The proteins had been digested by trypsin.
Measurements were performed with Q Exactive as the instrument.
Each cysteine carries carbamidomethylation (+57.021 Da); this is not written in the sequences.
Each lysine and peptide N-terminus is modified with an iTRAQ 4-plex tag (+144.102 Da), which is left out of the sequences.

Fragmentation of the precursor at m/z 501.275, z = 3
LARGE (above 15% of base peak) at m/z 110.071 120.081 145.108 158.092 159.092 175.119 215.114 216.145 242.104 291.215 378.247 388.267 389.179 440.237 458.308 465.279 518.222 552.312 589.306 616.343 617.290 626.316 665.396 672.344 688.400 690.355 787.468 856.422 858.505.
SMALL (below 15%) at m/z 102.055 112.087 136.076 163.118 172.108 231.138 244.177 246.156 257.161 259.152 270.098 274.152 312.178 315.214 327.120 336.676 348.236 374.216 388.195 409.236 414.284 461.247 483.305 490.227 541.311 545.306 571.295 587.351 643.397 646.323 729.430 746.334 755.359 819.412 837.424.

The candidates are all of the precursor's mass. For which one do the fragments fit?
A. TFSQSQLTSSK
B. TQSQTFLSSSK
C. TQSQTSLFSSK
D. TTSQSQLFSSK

TQSQTFLSSSK, choice B. How many b and y ions match? 4 for A, 11 for B, 8 for C and 4 for D.

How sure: almost certain, 99%
Interpreted peaks: y1 at 291.215, y2 at 378.247, y3 at 465.279, y4 at 552.312, y5 at 665.396, b1 at 246.156, b2 at 374.216, b3 at 461.247, b4 at 589.306, b5 at 690.355, b6 at 837.424, b4-H2O at 571.295, b5-H2O at 672.344, b6-H2O at 819.412, immonium F at 120.081, whole tag at 145.108